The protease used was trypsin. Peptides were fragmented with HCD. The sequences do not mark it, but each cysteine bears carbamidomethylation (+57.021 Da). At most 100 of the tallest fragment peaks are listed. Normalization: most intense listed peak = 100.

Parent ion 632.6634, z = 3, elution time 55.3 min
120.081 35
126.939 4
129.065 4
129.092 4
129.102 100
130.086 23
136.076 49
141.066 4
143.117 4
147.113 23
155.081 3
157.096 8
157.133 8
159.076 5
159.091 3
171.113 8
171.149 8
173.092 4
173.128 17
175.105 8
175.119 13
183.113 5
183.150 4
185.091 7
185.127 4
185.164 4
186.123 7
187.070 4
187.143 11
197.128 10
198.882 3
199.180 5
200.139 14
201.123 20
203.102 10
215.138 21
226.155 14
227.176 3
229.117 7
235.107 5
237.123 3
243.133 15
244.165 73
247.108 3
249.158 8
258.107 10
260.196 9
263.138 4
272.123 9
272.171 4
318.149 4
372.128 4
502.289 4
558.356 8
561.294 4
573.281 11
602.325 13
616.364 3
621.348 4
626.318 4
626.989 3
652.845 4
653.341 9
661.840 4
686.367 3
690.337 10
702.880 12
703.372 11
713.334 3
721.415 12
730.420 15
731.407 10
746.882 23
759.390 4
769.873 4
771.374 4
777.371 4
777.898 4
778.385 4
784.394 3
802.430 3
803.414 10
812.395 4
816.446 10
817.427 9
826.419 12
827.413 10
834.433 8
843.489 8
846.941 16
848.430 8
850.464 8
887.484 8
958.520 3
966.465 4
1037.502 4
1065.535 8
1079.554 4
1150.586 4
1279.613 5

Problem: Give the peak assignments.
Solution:
y1 +K 147.11
y2 +L 260.20
y4^2+ +QV 244.17
y5 +A 558.36
y6 +Y 721.42
y7 +E 850.46
y10 +DGQ 1150.59
y11 +E 1279.61
y13^2+ +FK 777.90
b2 +EL 243.13
y1-H2O 129.10
y1-NH3 130.09
a2 215.14
prec-NH3^3+ 626.99
imm. F 120.08
imm. Y 136.08

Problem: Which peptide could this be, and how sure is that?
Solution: ELVFKEDGQEYAQVLK - 99%

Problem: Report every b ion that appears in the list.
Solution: b2.

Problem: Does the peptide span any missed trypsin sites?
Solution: 1, on the C-terminal side of K5.

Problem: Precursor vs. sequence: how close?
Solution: We calculate m/z 632.6632, so the error is +0.4 ppm.

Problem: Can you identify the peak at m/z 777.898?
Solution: m/z 777.898: y13^2+, the last 13 residues (FKEDGQEYAQVLK), charge 2+.